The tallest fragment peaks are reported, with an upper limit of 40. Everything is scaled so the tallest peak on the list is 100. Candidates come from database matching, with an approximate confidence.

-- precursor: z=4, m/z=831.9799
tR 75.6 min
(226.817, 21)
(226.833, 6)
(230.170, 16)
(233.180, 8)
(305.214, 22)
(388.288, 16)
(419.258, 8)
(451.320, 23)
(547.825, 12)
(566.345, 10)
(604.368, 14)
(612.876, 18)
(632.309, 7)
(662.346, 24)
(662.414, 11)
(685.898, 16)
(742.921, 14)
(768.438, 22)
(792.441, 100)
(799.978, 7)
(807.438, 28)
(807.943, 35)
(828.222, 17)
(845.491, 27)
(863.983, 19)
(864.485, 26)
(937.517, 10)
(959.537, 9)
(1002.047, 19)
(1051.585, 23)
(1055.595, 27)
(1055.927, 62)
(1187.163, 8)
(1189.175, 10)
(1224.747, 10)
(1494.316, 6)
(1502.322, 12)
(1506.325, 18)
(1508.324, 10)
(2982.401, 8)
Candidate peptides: {"(+304.21)-NQDK(+304.21)LYNEIFQVK(+304.21)PEDK(+304.21)": "very strong, 99%"}
Mods: a TMTpro tag on the N-terminus, a TMTpro tag on K4, a TMTpro tag on K13 and a TMTpro tag on K17; Formula: C126[13C]28H246N28[15N]8O43; Calculated mass: 3323.8872 Da; Matched intensity: 54%; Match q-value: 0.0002; From protein: 4-hydroxyphenylpyruvate dioxygenase (Bd3543, Q6MHJ8); Position in protein: 134-150
Peak annotations:
- 451.320: y1
- 566.345: y2
- 792.441: y4
- 1224.747: y5
- 612.876: y5^2+
- 662.414: y6^2+
- 799.978: y8^2+
- 419.258: b1
- 662.346: b3
- 547.825: b4^2+
- 604.368: b5^2+
- 685.898: b6^2+
- 742.921: b7^2+
- 807.438: b8^2+
- 863.983: b9^2+
- 937.517: b10^2+
- 305.214: tag ion
- 807.943: b8^2+ 13C
- 864.485: b9^2+ 13C

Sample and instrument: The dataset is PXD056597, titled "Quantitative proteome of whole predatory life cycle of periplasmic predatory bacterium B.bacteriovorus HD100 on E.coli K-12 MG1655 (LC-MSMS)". The sample was prepared from Bdellovibrio bacteriovorus HD100. Recorded for this sample: strain: HD100 and K-12 MG1655; material: cell pellet; genotype: wild type; medium: Ca/HEPES buffer. enzyme=trypsin. Note that the instrument was Orbitrap Fusion Lumos.